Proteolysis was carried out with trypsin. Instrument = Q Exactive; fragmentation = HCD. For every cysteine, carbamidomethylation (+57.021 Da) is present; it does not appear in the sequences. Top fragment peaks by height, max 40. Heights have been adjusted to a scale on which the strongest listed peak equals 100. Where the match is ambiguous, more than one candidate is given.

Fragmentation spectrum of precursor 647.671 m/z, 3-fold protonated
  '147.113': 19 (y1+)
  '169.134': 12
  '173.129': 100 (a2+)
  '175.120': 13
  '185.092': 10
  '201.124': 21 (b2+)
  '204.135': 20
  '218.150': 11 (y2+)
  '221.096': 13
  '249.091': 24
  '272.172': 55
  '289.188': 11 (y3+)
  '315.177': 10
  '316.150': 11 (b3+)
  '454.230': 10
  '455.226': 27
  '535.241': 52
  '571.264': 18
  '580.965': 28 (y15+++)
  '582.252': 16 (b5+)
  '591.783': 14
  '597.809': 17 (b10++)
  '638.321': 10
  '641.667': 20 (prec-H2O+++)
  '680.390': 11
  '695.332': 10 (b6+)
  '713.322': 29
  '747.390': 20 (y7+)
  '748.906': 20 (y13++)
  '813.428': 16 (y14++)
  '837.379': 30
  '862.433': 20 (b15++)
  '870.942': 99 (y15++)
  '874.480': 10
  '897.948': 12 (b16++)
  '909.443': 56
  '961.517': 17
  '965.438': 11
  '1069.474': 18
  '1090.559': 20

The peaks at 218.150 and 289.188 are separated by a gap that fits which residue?
The separation is 71.038, consistent with alanine (A) at residue mass 71.037.

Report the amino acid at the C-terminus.
Lysine (K)

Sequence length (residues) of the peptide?
Its length is 17 residues.

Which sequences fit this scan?
SIDEHIQKDKTDIEAAK
Conf.: 99%